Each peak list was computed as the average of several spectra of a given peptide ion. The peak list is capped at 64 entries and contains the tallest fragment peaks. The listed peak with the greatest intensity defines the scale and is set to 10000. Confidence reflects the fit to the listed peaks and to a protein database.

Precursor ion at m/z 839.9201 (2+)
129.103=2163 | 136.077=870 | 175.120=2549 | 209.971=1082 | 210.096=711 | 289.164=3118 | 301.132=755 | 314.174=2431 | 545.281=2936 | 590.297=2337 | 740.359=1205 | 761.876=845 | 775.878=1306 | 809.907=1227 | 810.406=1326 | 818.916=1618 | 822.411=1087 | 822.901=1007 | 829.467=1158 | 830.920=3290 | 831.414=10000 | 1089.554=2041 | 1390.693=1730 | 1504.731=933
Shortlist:
1) KAFQDMEAALRENR (confidence 90%)
Modified residues: none
Elemental formula: C70H115N23O23S
Calculated monoisotopic mass: 1677.8257 Da
Bond coverage: 6 of 13
Species: Escherichia coli
Residues whose order the peaks leave open: F3-D5, M6-E7, A8-E12
Identified fragments: 831.414 [precursor-NH3++] | 830.920 [precursor-H2O++] | 289.164 [y2] | 545.281 [y9++] | 175.120 [y1] | 590.297 [b5] | 1089.554 [y9] | 1390.693 [b12] | 775.878 [y13++] | 740.359 [y12++] | 829.467 [y7] | 1504.731 [b13]

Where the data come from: Sample source (organism): Escherichia coli. Note that fragmentation was by HCD.